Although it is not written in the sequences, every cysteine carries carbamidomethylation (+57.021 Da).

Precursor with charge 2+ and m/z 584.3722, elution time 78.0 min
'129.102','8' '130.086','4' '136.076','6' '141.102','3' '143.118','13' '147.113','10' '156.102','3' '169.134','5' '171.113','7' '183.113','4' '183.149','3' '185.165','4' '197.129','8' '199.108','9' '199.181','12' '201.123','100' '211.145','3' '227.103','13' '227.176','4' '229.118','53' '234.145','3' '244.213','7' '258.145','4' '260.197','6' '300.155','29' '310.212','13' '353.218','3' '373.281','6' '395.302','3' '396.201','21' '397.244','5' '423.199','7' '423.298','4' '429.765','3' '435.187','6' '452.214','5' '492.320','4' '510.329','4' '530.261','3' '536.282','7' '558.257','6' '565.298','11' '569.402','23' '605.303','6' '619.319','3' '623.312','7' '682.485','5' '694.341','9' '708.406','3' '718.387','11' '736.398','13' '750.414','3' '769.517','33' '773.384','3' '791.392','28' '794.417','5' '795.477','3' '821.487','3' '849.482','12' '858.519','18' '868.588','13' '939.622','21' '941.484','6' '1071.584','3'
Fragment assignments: y1 +K 147.113; y2 +I 260.197; y3 +I 373.281; y5 +PV 569.402; y6 +L 682.485; y7 +S 769.517; y8 +V 868.588; y9 +A 939.622; b2 +DI 229.118; b3 +A 300.155; y1-H2O 129.102; y1-NH3 130.086; a2 201.123; internal AV-CO 143.118; internal PV-CO 169.134; internal AV 171.113; internal LP-CO 183.149; internal PV 197.129; internal II-CO 199.181; internal LP 211.145; internal II 227.176; internal AVS 258.145; internal LPV 310.212; internal VSLP 397.244; internal LPVI 423.298
Putative peptide: DIAVSLPVIIK
Confidence in the match: 99%
Mods: none | Chemical formula: C55H98N12O15 | Calculated mass: 1166.7275 Da | Protein: Dipeptidyl-peptidase, putative (EHI_182720, C4LV53) | Species: Entamoeba histolytica | Observed mass: 1166.730 Da | Order not shown by the fragments: D1-I2, P7-V8

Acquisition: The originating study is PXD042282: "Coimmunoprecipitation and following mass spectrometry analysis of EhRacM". The specimen is from Entamoeba histolytica HM-1:IMSS. Sample conditions: strain: HM-1:IMSS; material: trophozoites; genotype: empty vector (pEhEx-HA mock); treatment: DSP crosslinking; medium: BIS medium; extract: anti-HA co-immunoprecipitation eluate. Peptides were produced with trypsin as the protease. For these measurements the instrument was Orbitrap Fusion Lumos.